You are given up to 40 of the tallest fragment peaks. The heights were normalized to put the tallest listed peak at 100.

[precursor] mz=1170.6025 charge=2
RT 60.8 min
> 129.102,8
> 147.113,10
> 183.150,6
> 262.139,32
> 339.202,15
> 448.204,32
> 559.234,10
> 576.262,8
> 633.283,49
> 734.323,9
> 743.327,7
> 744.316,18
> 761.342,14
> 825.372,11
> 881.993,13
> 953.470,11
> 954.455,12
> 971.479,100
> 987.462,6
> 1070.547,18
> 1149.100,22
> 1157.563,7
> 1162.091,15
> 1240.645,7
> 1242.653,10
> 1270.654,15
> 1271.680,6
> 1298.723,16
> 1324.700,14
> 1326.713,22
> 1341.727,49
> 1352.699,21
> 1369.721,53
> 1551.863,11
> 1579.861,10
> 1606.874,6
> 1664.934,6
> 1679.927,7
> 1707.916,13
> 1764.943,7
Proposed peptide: (carb)-AFNSDRPGVLGIVPLQGQGEDK
Certainty: 99%
PTMs: carbamylation on the N-terminus; Formula: C101H162N30O34; Monoisotopic mass: 2339.1870 Da; Precursor mass error: +1.5 ppm; Explained intensity: 85%; Bond coverage: 13 of 21; Protein: Coronin-7 (CORO7, P57737); Position in protein: 46-67; Organism: Homo sapiens; Order taken from the database: A1-D5, P7-V9, P14-L15, G19-E20
Marked peaks: 129.102 is y(1)-H2O; 147.113 is y(1); 262.139 is y(2); 339.202 is internal PLQ; 448.204 is y(4); 559.234 is y(5)-NH3; 576.262 is y(5); 633.283 is y(6); 734.323 is b(6); 743.327 is y(7)-H2O; 744.316 is y(7)-NH3; 761.342 is y(7); 881.993 is y(17)^2; 953.470 is y(9)-H2O; 954.455 is y(9)-NH3; 971.479 is y(9); 987.462 is b(9); 1070.547 is y(10); 1157.563 is b(11); 1162.091 is parent-NH3^2; 1240.645 is y(12); 1242.653 is a(12); 1270.654 is b(12); 1341.727 is a(13); 1352.699 is b(13)-NH3; 1369.721 is b(13); 1551.863 is a(15); 1579.861 is b(15); 1606.874 is y(16); 1679.927 is a(16); 1707.916 is b(16); 1764.943 is b(17)

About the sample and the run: Sample organism: Homo sapiens. Method used for fragmentation: HCD.